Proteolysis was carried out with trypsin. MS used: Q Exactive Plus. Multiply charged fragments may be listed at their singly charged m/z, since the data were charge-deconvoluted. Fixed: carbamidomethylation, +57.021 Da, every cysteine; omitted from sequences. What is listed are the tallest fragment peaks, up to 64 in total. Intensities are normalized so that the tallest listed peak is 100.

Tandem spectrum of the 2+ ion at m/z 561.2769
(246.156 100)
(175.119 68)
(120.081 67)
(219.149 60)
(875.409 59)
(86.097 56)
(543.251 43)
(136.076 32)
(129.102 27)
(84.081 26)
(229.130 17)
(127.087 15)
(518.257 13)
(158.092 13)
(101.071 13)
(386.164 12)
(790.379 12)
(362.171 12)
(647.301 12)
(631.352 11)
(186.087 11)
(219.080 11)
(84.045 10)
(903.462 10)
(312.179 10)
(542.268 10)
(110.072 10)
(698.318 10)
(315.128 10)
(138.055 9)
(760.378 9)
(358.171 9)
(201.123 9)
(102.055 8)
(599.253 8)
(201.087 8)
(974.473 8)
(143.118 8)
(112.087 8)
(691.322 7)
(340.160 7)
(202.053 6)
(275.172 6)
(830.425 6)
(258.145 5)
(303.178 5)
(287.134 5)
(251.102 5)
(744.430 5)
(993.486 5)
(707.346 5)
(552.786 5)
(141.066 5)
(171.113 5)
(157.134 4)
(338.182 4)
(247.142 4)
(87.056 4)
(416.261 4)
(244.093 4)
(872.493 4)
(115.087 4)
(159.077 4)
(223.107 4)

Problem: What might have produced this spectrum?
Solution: FVDIENEQK, probability 0.99

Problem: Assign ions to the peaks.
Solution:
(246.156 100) unassigned
(175.119 68) unassigned
(120.081 67) immonium F
(219.149 60) a2
(875.409 59) y7
(86.097 56) immonium L/I
(543.251 43) unassigned
(136.076 32) unassigned
(129.102 27) y1-H2O
(84.081 26) immonium K-NH3
(229.130 17) b2-H2O
(127.087 15) unassigned
(518.257 13) y4
(158.092 13) unassigned
(101.071 13) immonium Q
(386.164 12) unassigned
(790.379 12) unassigned
(362.171 12) b3
(647.301 12) y5
(631.352 11) unassigned
(186.087 11) unassigned
(219.080 11) unassigned
(84.045 10) immonium E-H2O
(903.462 10) unassigned
(312.179 10) unassigned
(542.268 10) unassigned
(110.072 10) unassigned
(698.318 10) unassigned
(315.128 10) unassigned
(138.055 9) unassigned
(760.378 9) y6
(358.171 9) unassigned
(201.123 9) unassigned
(102.055 8) immonium E
(599.253 8) unassigned
(201.087 8) unassigned
(974.473 8) y8
(143.118 8) unassigned
(112.087 8) unassigned
(691.322 7) unassigned
(340.160 7) unassigned
(202.053 6) unassigned
(275.172 6) y2
(830.425 6) unassigned
(258.145 5) y2-NH3
(303.178 5) unassigned
(287.134 5) unassigned
(251.102 5) unassigned
(744.430 5) unassigned
(993.486 5) unassigned
(707.346 5) unassigned
(552.786 5) unassigned
(141.066 5) unassigned
(171.113 5) unassigned
(157.134 4) unassigned
(338.182 4) unassigned
(247.142 4) b2
(87.056 4) immonium N
(416.261 4) unassigned
(244.093 4) unassigned
(872.493 4) unassigned
(115.087 4) unassigned
(159.077 4) unassigned
(223.107 4) unassigned

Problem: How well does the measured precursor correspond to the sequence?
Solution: The calculated m/z comes out at 561.2773, for an error of -0.7 ppm.